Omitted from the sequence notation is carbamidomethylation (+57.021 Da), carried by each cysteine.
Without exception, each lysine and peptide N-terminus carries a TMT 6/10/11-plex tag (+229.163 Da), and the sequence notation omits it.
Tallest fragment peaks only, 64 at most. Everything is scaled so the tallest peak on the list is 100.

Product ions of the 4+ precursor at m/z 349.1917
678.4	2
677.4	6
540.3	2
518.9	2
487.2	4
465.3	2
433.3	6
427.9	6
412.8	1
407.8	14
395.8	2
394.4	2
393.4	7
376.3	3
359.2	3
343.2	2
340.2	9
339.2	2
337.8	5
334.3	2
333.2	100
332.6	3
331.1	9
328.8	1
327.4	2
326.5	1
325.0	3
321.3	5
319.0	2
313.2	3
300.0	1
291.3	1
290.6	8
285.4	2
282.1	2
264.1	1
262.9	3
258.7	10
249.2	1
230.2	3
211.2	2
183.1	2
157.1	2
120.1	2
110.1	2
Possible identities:
- YFHHM[Oxidation]GK - secure, 99%
Explained intensity: 22%
Backbone bonds with an ion: 6 of 6
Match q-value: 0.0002
Protein match: XIAP-associated factor 1 (XAF1, Q6GPH4)
Residues the ladder does not order: none
Annotated peaks:
340.2  b6(3+)
376.3  y1
393.4  b1
394.4  b1+i
407.8  b4(2+)
427.9  y5(2+)
433.3  y2
677.4  b3
678.4  b3+i

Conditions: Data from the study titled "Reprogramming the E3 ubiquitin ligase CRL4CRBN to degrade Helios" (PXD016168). Sample organism: Homo sapiens. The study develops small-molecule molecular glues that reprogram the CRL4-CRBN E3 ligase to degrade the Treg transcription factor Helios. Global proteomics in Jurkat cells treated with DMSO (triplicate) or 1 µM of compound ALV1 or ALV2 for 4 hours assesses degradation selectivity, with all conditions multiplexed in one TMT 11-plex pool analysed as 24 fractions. Recorded for this sample: run type: fraction series; strain: Jurkat; material: cells; health: T-cell acute lymphoblastic leukemia cell line; time: 4 hours; tmt channels: vehicle (DMSO) x3, ALV1 1 µM, ALV2 1 µM; fraction: 15. Enzyme used for proteolysis: trypsin. Instrument: Orbitrap Fusion Lumos; fragmentation: CID. Fragment masses are of low resolution, good to about 0.5 m/z.